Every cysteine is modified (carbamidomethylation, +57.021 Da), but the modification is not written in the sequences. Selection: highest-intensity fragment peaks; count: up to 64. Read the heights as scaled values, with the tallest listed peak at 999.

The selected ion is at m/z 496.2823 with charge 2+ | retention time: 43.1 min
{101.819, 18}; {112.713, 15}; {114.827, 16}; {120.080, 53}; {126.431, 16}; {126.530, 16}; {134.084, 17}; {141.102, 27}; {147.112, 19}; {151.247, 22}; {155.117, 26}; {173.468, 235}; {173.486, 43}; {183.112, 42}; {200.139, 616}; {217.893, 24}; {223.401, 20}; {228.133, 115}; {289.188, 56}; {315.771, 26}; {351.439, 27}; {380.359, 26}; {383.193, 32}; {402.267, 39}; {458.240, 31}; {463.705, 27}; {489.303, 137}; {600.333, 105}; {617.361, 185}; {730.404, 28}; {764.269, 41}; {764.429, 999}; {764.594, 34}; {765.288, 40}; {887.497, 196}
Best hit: NIFQSLAAK
Conf.: 99%
Modified residues: none; Molecular formula: C45H74N12O13; Intensity explained: 69%; Bond coverage: 6 of 8; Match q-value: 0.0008; Protein: 6-phosphogluconate dehydrogenase, decarboxylating (gnd1, B6K583); Protein positions: 158-166; Protein's organism: Schizosaccharomyces japonicus; Residues whose order the peaks leave open: N1-I2
Fragment matches: 764.429 -> y7; 200.139 -> a2; 617.361 -> y6; 489.303 -> y5; 228.133 -> b2; 600.333 -> y6-NH3; 289.188 -> y3; 120.080 -> imm(F); 402.267 -> y4; 147.112 -> y1

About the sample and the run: The sample analysed here came from Schizosaccharomyces japonicus. The sample: material: vegetative cells; genotype: parental strain (untagged); treatment: no bait (parental control); extract: streptavidin enrichment of biotinylated proteins. The enzyme used for digestion was trypsin. Tandem mass spectra were obtained on Orbitrap Fusion by means of HCD fragmentation.